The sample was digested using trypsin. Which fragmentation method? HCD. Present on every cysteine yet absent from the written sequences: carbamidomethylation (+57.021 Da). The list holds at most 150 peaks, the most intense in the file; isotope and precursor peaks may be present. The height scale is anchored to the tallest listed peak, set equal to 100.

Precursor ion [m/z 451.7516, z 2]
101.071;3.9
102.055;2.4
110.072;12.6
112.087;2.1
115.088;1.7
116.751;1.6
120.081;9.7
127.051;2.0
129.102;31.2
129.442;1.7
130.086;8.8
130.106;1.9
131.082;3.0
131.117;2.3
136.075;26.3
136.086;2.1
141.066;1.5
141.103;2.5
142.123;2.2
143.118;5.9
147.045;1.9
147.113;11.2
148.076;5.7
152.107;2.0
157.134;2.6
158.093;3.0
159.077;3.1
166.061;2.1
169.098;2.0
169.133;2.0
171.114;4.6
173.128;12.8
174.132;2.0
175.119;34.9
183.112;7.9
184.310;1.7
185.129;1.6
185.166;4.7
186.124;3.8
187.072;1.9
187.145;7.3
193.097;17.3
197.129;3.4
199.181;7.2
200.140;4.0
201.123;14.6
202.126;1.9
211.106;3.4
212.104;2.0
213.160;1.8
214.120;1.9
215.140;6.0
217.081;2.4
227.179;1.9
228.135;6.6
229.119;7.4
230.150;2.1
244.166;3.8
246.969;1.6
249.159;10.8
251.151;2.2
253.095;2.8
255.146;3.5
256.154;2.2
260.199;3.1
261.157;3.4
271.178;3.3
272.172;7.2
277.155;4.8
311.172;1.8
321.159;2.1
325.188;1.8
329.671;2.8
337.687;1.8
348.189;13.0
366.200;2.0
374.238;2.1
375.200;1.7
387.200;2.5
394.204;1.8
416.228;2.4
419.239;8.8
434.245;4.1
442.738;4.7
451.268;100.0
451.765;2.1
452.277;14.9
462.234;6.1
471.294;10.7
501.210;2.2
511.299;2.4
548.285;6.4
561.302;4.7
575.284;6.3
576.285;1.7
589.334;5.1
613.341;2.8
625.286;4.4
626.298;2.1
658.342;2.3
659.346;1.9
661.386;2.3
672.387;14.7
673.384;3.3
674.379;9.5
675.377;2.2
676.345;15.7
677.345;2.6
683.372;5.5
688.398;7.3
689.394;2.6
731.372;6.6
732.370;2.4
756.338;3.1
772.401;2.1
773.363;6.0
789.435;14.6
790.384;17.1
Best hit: IDLVSNNK (90%)
Molecular formula: C38H67N11O14 | Explained intensity: 15% | Backbone bonds with an ion: 6 of 7 | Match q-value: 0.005 | Measured neutral mass: 901.489 Da
Peak assignments: 129.102 -> y1-H2O | 201.123 -> a2 | 147.113 -> y1 | 674.379 -> y6 | 130.086 -> y1-NH3 | 229.119 -> b2 | 462.234 -> y4 | 561.302 -> y5 | 211.106 -> b2-H2O | 261.157 -> y2 | 675.377 -> y6 isotope | 130.106 -> y1-H2O isotope | 202.126 -> a2 isotope | 375.200 -> y3